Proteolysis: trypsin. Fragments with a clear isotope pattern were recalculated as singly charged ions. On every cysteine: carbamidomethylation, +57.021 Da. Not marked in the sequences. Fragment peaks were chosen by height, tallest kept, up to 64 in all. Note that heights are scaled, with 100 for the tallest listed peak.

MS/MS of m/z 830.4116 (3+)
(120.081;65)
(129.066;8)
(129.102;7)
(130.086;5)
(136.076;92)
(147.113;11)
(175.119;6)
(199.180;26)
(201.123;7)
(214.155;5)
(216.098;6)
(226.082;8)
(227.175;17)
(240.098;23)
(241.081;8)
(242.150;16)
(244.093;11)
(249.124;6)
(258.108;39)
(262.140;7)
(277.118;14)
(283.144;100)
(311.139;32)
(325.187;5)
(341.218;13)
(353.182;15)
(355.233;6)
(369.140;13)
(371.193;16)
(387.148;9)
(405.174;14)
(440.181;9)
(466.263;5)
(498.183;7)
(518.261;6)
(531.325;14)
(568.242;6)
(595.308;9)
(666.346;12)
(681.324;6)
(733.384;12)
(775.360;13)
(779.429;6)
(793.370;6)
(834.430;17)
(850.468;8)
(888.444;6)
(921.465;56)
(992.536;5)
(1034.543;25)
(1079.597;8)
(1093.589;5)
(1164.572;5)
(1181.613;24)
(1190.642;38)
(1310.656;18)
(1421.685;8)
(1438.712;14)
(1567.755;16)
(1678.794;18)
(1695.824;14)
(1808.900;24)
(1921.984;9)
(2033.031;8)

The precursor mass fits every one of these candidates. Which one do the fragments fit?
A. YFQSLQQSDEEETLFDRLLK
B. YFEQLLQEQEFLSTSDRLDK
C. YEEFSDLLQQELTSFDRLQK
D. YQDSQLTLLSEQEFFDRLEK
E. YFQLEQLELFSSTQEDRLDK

Selected: B, YFEQLLQEQEFLSTSDRLDK. Matched b and y ions: 2 for A, 18 for B, 2 for C, 1 for D and 9 for E.

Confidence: high
Explained peaks:
147.113  y1
262.140  y2
531.325  y4
733.384  y6
834.430  y7
921.465  y8
1034.543  y9
1181.613  y10
1310.656  y11
1438.712  y12
1567.755  y13
1695.824  y14
1808.900  y15
1921.984  y16
311.139  b2
440.181  b3
568.242  b4
681.324  b5
129.102  y1-H2O
130.086  y1-NH3
1421.685  y12-NH3
1678.794  y14-NH3
2033.031  y17-NH3
283.144  a2
199.180  int LL-CO
201.123  int LS
214.155  int QL-CO
227.175  int LL
240.098  int EQ-H2O
242.150  int QL
249.124  int FE-CO
258.108  int EQ
277.118  int FE
353.182  int EQL-H2O
355.233  int QLL
369.140  int EQE-H2O
371.193  int EQL
387.148  int EQE
405.174  int FEQ
518.261  int FEQL
120.081  immonium F
136.076  immonium Y